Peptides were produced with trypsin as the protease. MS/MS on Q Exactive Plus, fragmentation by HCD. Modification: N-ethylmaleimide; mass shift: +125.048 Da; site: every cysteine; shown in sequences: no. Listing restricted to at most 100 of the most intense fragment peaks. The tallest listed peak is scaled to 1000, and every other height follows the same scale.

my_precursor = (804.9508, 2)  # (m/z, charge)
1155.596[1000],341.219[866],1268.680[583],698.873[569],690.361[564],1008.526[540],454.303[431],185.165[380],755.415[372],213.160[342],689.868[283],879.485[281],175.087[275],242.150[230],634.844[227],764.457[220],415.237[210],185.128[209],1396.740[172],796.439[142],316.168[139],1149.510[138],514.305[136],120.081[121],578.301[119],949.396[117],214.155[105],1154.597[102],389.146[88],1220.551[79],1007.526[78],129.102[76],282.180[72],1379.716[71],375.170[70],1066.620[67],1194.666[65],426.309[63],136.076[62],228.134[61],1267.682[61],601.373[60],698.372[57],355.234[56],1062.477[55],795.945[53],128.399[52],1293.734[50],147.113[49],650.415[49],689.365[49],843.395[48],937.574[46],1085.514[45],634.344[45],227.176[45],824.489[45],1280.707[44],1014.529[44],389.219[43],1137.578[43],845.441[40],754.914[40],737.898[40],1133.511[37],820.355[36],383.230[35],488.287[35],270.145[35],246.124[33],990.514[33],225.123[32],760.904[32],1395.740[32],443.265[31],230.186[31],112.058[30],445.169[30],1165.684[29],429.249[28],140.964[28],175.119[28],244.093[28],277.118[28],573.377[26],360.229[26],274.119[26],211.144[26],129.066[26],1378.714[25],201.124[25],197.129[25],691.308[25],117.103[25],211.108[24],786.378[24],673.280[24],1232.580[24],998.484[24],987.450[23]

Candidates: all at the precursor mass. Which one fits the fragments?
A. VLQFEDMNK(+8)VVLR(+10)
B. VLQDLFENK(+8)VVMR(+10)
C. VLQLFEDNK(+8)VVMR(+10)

Option: C; peptide: VLQLFEDNK(+8)VVMR(+10). How many b and y ions does each candidate match? 9 for A, 16 for B and 22 for C.

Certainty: 0.99
Assignments:
m/z 185.128: y1
m/z 316.168: y2
m/z 415.237: y3
m/z 514.305: y4
m/z 650.415: y5
m/z 764.457: y6
m/z 879.485: y7
m/z 1008.526: y8
m/z 1155.596: y9
m/z 578.301: y9(2+)
m/z 1268.680: y10
m/z 634.844: y10(2+)
m/z 1396.740: y11
m/z 698.873: y11(2+)
m/z 755.415: y12(2+)
m/z 213.160: b2
m/z 341.219: b3
m/z 454.303: b4
m/z 601.373: b5
m/z 845.441: b7
m/z 1194.666: b10
m/z 1293.734: b11
m/z 990.514: y8-18
m/z 1137.578: y9-18
m/z 1379.716: y11-17
m/z 689.868: y11-18(2+)
m/z 690.361: y11-17(2+)
m/z 185.165: a2
m/z 426.309: a4
m/z 573.377: a5
m/z 795.945: precursor-18(2+)
m/z 796.439: precursor-17(2+)
m/z 214.155: internal LQ-28
m/z 242.150: internal LQ
m/z 277.118: internal FE
m/z 355.234: internal LQL
m/z 389.219: internal QLF
m/z 120.081: immonium F